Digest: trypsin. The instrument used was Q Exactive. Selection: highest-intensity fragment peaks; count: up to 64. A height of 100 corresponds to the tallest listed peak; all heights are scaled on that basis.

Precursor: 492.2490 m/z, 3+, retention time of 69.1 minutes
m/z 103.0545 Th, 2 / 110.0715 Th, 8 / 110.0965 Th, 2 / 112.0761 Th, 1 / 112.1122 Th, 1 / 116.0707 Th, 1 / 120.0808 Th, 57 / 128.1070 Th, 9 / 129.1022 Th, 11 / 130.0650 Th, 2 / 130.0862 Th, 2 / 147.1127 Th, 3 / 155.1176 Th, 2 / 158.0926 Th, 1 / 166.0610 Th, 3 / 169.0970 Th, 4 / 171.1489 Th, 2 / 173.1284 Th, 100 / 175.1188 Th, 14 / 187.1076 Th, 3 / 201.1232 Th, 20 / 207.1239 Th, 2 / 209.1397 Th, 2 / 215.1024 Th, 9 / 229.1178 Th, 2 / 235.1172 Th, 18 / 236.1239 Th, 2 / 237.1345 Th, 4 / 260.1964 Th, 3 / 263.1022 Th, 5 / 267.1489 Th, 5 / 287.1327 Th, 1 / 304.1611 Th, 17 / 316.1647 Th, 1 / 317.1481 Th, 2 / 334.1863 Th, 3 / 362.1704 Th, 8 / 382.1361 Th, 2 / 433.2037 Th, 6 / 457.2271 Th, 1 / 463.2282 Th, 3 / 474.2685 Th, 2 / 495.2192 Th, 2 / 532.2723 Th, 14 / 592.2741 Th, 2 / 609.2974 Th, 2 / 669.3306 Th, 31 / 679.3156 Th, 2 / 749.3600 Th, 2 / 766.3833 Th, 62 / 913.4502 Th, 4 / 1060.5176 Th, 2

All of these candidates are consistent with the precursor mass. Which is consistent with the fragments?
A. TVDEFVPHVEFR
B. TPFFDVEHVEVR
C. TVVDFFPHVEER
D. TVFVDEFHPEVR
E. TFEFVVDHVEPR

TVVDFFPHVEER, choice C. Looking at matched b and y ions, we get 3 for A, 1 for B, 10 for C, 4 for D and 1 for E.

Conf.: confident
Explained peaks: 110.0715 imm H, 120.0808 imm F, 158.0926 y1-NH3, 173.1284 a2, 175.1188 y1, 187.1076 int. VD-CO, 201.1232 b2, 207.1239 int. PH-CO, 209.1397 int. HV-CO, 215.1024 int. VD, 229.1178 int. VE, 235.1172 int. PH, 237.1345 int. HV, 263.1022 int. DF, 287.1327 y2-NH3, 304.1611 y2, 334.1863 int. PHV, 362.1704 int. VDF, 433.2037 y3, 457.2271 y7^2, 463.2282 b8-H2O^2, 495.2192 int. HVEE, 532.2723 y4, 592.2741 int. PHVEE, 669.3306 y5, 749.3600 y6-NH3, 766.3833 y6, 913.4502 y7, 1060.5176 y8